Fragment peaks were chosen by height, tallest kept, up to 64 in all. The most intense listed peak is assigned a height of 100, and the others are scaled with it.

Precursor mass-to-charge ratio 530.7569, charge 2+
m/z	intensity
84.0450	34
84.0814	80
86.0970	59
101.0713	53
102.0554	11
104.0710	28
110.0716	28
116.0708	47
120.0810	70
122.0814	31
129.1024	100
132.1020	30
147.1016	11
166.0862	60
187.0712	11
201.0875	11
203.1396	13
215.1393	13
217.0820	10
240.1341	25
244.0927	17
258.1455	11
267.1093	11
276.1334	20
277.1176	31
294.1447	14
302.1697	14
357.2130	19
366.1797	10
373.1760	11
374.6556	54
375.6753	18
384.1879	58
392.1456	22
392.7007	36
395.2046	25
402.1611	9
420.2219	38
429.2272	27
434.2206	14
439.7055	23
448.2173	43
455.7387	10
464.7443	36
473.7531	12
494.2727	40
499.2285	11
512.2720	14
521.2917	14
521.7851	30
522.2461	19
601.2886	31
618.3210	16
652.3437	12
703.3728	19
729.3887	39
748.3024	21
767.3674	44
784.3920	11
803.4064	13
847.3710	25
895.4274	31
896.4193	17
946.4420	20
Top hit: KEHVGTDQF [very strong]
Mods: none
Calculated mass: 1059.4985 Da
Error: +0.7 ppm
Intensity explained: 46%
Bonds covered: 6 of 8
Taxon: Homo sapiens
Annotated peaks:
84.0450	34	Imm-E-H2O
84.0814	80	Imm-K-NH3
86.0970	59	unassigned
101.0713	53	Imm-Q
102.0554	11	Imm-E
104.0710	28	unassigned
110.0716	28	Imm-H
116.0708	47	unassigned
120.0810	70	Imm-F
122.0814	31	unassigned
129.1024	100	unassigned
132.1020	30	unassigned
147.1016	11	unassigned
166.0862	60	y(1)
187.0712	11	unassigned
201.0875	11	unassigned
203.1396	13	unassigned
215.1393	13	unassigned
217.0820	10	unassigned
240.1341	25	b(2)-H2O
244.0927	17	unassigned
258.1455	11	b(2)
267.1093	11	unassigned
276.1334	20	y(2)-H2O
277.1176	31	y(2)-NH3
294.1447	14	y(2)
302.1697	14	unassigned
357.2130	19	unassigned
366.1797	10	EHV internal
373.1760	11	unassigned
374.6556	54	unassigned
375.6753	18	b(7)-NH3^2
384.1879	58	b(7)^2
392.1456	22	y(3)-NH3
392.7007	36	unassigned
395.2046	25	b(3)
402.1611	9	GTDQ internal
420.2219	38	unassigned
429.2272	27	unassigned
434.2206	14	unassigned
439.7055	23	b(8)-NH3^2
448.2173	43	b(8)^2
455.7387	10	unassigned
464.7443	36	unassigned
473.7531	12	unassigned
494.2727	40	b(4)
499.2285	11	unassigned
512.2720	14	unassigned
521.2917	14	unassigned
521.7851	30	unassigned
522.2461	19	p-NH3^2
601.2886	31	unassigned
618.3210	16	unassigned
652.3437	12	b(6)
703.3728	19	unassigned
729.3887	39	unassigned
748.3024	21	unassigned
767.3674	44	b(7)
784.3920	11	unassigned
803.4064	13	unassigned
847.3710	25	unassigned
895.4274	31	b(8)
896.4193	17	unassigned
946.4420	20	unassigned

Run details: Biological source: Homo sapiens. HLA class I peptides immunopurified from 1x10^9 cells with W6/32 antibody, eluted with 1% TFA, 5 kDa filtered; Reprosil C18-Aqua capillary column, 180 min 7-40% acetonitrile gradient, Q Exactive Plus data-dependent MS/MS. The sample: strain: HMy2.C1R transfected with HLA-B*40:02; material: B lymphoblastoid cells; extract: HLA class I-bound peptides (W6/32 immunoaffinity, acid elution). The workflow contained no protease digestion step. Fragmentation was done with HCD.